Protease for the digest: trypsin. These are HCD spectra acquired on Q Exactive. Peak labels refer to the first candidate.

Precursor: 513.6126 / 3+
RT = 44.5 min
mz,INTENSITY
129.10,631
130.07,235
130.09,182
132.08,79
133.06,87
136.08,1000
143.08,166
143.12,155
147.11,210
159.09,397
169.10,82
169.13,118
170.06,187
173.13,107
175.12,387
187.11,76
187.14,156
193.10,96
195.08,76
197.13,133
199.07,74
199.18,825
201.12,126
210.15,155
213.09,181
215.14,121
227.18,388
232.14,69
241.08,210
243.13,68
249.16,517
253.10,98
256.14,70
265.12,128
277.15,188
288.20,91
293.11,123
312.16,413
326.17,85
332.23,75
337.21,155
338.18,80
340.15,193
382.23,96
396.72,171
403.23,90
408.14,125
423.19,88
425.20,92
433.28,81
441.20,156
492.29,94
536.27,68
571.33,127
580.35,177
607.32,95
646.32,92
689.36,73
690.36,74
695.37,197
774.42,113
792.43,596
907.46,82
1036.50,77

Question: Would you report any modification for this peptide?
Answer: Yes, the peptide has deamidation on N6 and deamidation on N8.

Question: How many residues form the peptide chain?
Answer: The peptide is 13 residues long.

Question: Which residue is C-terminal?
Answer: K, lysine.

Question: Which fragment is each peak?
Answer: 147.11 -> y1 +K; 332.23 -> y3 +GK; 433.28 -> y4 +T; 580.35 -> y5 +F; 695.37 -> y6 +N[Deamidated]; 792.43 -> y7 +P; 396.72 -> y7++; 907.46 -> y8 +N[Deamidated]; 1036.50 -> y9 +E; 227.18 -> b2 +II; 129.10 -> y1-H2O; 130.09 -> y1-NH3; 774.42 -> y7-H2O; 199.18 -> a2; 408.14 -> internal YEN[Deamidated]; 646.32 -> internal PN[Deamidated]FTGK; 136.08 -> immonium Y

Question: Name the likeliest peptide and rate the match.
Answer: IILYEN[Deamidated]PN[Deamidated]FTGKK 95%

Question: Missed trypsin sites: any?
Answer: Missed after K12; count 1.

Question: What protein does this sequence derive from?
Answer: Beta-crystallin B2 (CRYBB2, P43320), residues 109 to 121.

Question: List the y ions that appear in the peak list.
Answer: y1, y3, y4, y5, y6, y7, y8 and y9.

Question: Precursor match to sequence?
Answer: +8.5 ppm, based on a calculated m/z of 513.6082.